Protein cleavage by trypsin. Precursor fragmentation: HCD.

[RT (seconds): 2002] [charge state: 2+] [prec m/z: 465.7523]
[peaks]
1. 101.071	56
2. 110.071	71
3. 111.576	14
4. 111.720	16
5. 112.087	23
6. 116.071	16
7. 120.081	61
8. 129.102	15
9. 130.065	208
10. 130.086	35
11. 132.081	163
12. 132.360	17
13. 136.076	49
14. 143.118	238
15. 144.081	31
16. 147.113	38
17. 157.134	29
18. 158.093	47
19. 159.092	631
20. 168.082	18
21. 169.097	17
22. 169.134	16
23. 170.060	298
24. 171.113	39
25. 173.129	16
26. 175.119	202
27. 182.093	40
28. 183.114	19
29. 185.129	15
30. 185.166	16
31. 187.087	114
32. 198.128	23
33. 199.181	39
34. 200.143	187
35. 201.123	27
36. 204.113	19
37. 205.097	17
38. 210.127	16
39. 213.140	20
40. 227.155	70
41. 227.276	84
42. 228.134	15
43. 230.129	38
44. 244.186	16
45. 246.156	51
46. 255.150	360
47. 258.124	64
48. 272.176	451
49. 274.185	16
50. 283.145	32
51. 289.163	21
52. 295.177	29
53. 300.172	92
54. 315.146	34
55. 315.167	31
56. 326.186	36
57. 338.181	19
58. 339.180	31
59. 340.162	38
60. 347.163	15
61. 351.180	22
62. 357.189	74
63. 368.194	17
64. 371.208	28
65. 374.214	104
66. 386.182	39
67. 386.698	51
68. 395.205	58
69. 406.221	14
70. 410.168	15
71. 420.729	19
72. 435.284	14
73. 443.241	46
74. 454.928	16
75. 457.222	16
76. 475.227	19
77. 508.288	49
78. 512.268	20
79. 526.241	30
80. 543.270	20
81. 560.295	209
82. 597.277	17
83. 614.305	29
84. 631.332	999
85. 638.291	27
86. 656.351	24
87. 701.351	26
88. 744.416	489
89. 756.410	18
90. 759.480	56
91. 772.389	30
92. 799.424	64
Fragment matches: 175.119 -> y1 +R, 246.156 -> y2 +A, 374.214 -> y3 +Q, 560.295 -> y4 +W, 631.332 -> y5 +A, 744.416 -> y6 +L, 300.172 -> b2 +WL, 371.208 -> b3 +A, 158.093 -> y1-NH3, 357.189 -> y3-NH3, 543.270 -> y4-NH3, 614.305 -> y5-NH3, 272.176 -> a2, 157.134 -> internal-LA-CO, 185.129 -> internal-LA, 230.129 -> internal-AW-CO, 258.124 -> internal-AW, 315.146 -> internal-WQ, 386.182 -> internal-AWQ, 457.222 -> internal-AWQA, 101.071 -> immonium Q, 112.087 -> immonium R-NH3, 159.092 -> immonium W
Peptide call: WLAWQAR - 0.99
Elemental formula: C45H63N13O9; Monoisotopic mass: 929.4872 Da; Precursor error: +3.1 ppm; Matched intensity: 53%; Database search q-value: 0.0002; Peptide ends: one end was not made by the enzyme; Residues the ladder does not order: none